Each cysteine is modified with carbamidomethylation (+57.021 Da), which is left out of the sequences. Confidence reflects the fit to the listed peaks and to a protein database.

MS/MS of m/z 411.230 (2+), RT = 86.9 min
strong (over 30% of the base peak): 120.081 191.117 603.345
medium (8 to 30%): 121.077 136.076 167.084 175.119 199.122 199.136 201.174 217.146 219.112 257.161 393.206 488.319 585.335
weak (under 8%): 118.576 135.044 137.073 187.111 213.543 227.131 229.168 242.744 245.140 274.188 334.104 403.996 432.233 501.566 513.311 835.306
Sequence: AFDTIVR (90%)
Calculated mass: 820.4443 Da; Matched intensity: 61%; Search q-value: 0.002; Organism: Physcomitrium patens; Measured neutral mass: 820.445 Da; Residues the ladder does not order: A1-F2, T4-I5
Interpreted peaks: imm. F (120.081); y1+ (175.119); a2+ (191.117); b2+ (219.112); y2-NH3+ (257.161); y2+ (274.188); y4+ (488.319); y5-H2O+ (585.335); y5+ (603.345)

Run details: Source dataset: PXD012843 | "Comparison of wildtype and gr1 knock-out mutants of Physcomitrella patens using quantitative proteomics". The sample was sourced from Physcomitrium patens. The study asks how loss of the plastid/mitochondrial glutathione reductase GR1 affects the moss proteome and redox balance. Wild-type background (redox sensor line) and gr1 knockout protonema were metabolically labelled with 15N and mixed, under low light or after 1 h of high light, with one label swap per light condition. Recorded for this sample: material: protonema; treatment: high light; time: 1 h; mixed genotypes: wild type background (plastid roGFP2 sensor line) and gr1 knockout. Digestion of the proteins employed trypsin. Fragmentation by HCD; spectra measured on Q Exactive.